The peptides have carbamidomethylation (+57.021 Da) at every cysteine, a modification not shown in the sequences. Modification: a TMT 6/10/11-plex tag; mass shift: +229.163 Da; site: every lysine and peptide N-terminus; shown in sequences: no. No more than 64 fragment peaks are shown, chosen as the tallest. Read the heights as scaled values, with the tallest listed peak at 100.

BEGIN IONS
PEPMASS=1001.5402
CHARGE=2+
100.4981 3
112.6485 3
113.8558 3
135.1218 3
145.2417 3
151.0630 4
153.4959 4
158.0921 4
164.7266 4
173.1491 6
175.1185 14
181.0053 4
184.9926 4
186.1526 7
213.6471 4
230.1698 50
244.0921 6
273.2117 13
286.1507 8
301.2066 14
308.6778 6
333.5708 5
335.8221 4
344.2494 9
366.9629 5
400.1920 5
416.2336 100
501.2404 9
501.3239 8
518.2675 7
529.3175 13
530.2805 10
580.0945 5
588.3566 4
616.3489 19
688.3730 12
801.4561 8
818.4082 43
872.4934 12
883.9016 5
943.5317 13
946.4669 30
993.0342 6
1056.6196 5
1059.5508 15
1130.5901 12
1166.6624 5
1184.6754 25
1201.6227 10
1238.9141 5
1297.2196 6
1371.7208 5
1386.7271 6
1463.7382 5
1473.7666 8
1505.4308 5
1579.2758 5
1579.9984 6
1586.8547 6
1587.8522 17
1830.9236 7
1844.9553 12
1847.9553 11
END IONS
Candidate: ADISSDQIAAIGITNQR
How sure: almost certain, 99%
Modifications: only the fixed ones
Formula: C81[13C]4H145N24[15N]O30
Monoisotopic mass: 2001.0694 Da
Precursor error: -1.8 ppm
Share of listed intensity explained: 74%
Cleavages seen: 13 of 16
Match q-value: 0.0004
Residues whose order the peaks leave open: S5-D6, T14-Q16
Peak labels: 158.09 y1-NH3; 175.12 y1; 230.17 whole tag; 244.09 int(DQ); 273.21 a1; 286.15 y2-NH3; 301.21 b1; 400.19 y3-NH3; 416.23 b2; 501.24 y4-NH3; 501.32 a3; 518.27 y4; 529.32 b3; 588.36 a4; 616.35 b4; 688.37 y6; 801.46 y7; 818.41 b6; 872.49 y8; 943.53 y9; 946.47 b7; 993.03 p-NH3 2+; 1056.62 y10; 1059.55 b8; 1130.59 b9; 1166.66 y11-H2O; 1184.68 y11; 1201.62 b10; 1371.72 b12; 1386.73 y13; 1473.77 y14; 1586.85 y15

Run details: The protease used was trypsin. The instrument was Orbitrap Fusion Lumos.